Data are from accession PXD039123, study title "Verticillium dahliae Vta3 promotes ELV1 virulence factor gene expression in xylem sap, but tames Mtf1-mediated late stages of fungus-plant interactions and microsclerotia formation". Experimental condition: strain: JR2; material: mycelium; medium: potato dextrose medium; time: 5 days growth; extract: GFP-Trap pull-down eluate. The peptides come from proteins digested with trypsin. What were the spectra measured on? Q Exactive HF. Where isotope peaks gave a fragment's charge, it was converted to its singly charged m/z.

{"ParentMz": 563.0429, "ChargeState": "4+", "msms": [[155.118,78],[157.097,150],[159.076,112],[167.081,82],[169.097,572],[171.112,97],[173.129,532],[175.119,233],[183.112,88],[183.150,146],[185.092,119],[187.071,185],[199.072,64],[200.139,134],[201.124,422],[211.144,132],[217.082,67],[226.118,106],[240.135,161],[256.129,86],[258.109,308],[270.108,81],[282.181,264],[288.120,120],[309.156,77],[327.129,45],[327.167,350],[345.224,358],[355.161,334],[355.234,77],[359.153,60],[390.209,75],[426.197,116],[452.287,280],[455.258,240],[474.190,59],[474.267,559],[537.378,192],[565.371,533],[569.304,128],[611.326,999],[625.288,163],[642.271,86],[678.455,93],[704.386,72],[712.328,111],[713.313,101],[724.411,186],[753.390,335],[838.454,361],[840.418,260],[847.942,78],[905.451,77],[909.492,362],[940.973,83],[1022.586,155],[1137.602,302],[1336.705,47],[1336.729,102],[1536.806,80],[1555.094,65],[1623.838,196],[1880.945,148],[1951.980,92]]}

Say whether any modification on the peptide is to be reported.
No, none.

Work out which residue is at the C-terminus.
The residue is arginine (R).

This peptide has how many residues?
22 residues.

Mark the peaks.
{"y1": 175.119, "y3": 345.224, "y4": 474.267, "y5": 611.326, "y6": 724.411, "y7": 838.454, "y8": 909.492, "y9": 1022.586, "y10": 1137.602, "y10²⁺": 569.304, "y12": 1336.729, "y13²⁺": 704.386, "y14": 1536.806, "y15": 1623.838, "y16²⁺": 847.942, "y17²⁺": 905.451, "y18": 1880.945, "y18²⁺": 940.973, "y19": 1951.980, "b2": 201.124, "b2-H2O": 183.112, "a2": 173.129, "internal SP-CO": 157.097, "internal AS": 159.076, "internal SP-H2O": 167.081, "internal PA": 169.097, "internal GL": 171.112, "internal SP": 185.092, "internal AD": 187.071, "internal SE-H2O": 199.072, "internal AK": 200.139, "internal SE": 217.082, "internal PAA": 240.135, "internal SPA": 256.129, "internal AAD": 258.109, "internal ASE-H2O": 270.108, "internal ASE": 288.120, "internal SPAA": 327.167, "internal PAAD": 355.161, "internal ASEA": 359.153, "internal PAADA": 426.197}

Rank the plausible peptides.
LSPAADASEAAKDLANLHEGLR - 99%

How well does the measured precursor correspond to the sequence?
The calculated value is m/z 563.0435, and the resulting error is -1.0 ppm.

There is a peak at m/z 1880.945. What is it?
mz=1880.945; ion=y18; description=the last 18 residues (ADASEAAKDLANLHEGLR), charge 1+